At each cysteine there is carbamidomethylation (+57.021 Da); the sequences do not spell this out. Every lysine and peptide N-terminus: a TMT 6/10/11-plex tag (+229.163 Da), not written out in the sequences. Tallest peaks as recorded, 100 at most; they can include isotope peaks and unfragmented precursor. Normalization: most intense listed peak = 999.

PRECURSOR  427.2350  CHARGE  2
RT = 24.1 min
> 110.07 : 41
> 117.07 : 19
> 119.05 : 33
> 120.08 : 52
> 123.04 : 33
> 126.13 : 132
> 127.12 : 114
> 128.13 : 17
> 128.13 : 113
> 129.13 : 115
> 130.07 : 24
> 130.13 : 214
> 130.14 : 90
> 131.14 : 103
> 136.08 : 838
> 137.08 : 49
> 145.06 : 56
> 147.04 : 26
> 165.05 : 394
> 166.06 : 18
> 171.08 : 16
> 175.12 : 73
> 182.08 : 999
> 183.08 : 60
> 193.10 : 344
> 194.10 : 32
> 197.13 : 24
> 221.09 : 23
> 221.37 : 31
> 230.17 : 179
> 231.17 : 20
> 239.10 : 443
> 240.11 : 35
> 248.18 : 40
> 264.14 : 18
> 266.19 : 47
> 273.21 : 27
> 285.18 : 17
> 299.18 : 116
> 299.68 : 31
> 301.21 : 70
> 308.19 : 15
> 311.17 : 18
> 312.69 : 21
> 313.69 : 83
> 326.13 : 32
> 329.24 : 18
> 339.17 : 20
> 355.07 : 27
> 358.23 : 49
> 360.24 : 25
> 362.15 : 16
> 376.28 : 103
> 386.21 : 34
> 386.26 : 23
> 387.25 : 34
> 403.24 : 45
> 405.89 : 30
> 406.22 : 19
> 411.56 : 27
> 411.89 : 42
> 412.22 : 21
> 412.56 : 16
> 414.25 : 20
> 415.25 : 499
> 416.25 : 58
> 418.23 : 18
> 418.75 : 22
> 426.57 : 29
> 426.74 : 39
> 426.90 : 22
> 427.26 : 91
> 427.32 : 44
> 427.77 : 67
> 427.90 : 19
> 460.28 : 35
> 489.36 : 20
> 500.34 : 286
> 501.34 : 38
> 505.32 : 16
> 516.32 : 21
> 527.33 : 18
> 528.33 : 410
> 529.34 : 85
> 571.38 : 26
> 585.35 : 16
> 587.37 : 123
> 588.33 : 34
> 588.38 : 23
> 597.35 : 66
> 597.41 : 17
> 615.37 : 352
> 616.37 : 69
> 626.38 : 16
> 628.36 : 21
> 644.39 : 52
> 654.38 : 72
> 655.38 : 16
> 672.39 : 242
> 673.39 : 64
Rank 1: AGGLSGY
Confidence in the match: 98%
Not ruled out: none close
PTMs: only the fixed ones; Chemical formula: C35[13C]4H61N8[15N]O12; Error: +1.2 ppm; Share of listed intensity explained: 71%; Taxon: Oceanidesulfovibrio marinus; Cleavage: one end was not made by the enzyme; Order taken from the database: none
Labelled peaks: 117.07 is internal SG-CO, 126.13 is reporter, 127.12 is reporter, 128.13 is reporter, 128.13 is reporter, 129.13 is reporter, 130.13 is reporter, 130.14 is reporter, 131.14 is reporter, 136.08 is Imm-Y, 137.08 is Imm-Y M+1, 145.06 is internal SG, 182.08 is y1, 183.08 is y1 M+1, 221.09 is y2-H2O, 230.17 is whole tag, 231.17 is whole tag M+1, 239.10 is y2, 240.11 is y2 M+1, 273.21 is a1, 301.21 is b1, 326.13 is y3, 358.23 is b2, 387.25 is a3, 415.25 is b3, 416.25 is b3 M+1, 418.23 is precursor-H2O 2+, 500.34 is a4, 501.34 is a4 M+1, 528.33 is b4, 529.34 is b4 M+1, 587.37 is a5, 588.38 is a5 M+1, 597.35 is b5-H2O, 615.37 is b5, 616.37 is b5 M+1, 644.39 is a6, 654.38 is b6-H2O, 655.38 is b6-H2O M+1, 672.39 is b6, 673.39 is b6 M+1

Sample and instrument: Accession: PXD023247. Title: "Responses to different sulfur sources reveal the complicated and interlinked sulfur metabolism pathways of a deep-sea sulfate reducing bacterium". Organism of origin: Oceanidesulfovibrio marinus. Conditions of this sample: run type: fraction series; strain: CS1; material: cells. Protease used: trypsin. Spectra from Q Exactive Plus, fragmentation method HCD.